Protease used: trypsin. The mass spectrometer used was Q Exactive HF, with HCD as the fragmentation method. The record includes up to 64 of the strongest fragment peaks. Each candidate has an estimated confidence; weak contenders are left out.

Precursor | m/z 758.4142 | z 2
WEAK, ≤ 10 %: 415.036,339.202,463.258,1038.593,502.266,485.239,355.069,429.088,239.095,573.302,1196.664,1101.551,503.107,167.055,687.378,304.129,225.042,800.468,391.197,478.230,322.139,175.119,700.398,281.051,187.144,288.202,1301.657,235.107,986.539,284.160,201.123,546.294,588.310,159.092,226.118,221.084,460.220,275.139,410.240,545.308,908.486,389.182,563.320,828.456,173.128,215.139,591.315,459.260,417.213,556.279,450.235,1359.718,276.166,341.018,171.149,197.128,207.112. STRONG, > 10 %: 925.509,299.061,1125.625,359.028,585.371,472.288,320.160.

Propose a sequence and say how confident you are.
GVYASLPQDLPVTR
Est. probability: 99%

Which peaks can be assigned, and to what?
y8 (925.509) | y10 (1125.625) | y5 (585.371) | y4 (472.288) | b3 (320.160) | internal LPQ (339.202) | y8²⁺ (463.258) | y9 (1038.593) | b6-H2O (573.302) | y11 (1196.664) | internal YAS-H2O (304.129) | b4 (391.197) | b5 (478.230) | internal YAS (322.139) | y1 (175.119) | y6 (700.398) | internal YA (235.107) | internal SL (201.123) | internal PQ (226.118) | b5-H2O (460.220) | y8-NH3 (908.486) | y10²⁺ (563.320) | y7 (828.456) | internal SL-CO (173.128) | b6 (591.315) | a5 (450.235) | y12 (1359.718) | y2 (276.166) | internal PV (197.128) | internal YA-CO (207.112)

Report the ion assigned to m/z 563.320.
m/z: 563.320 | Ion: y10²⁺ | Description: the last 10 residues (SLPQDLPVTR), charge 2+

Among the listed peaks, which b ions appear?
b3, b4, b5 and b6.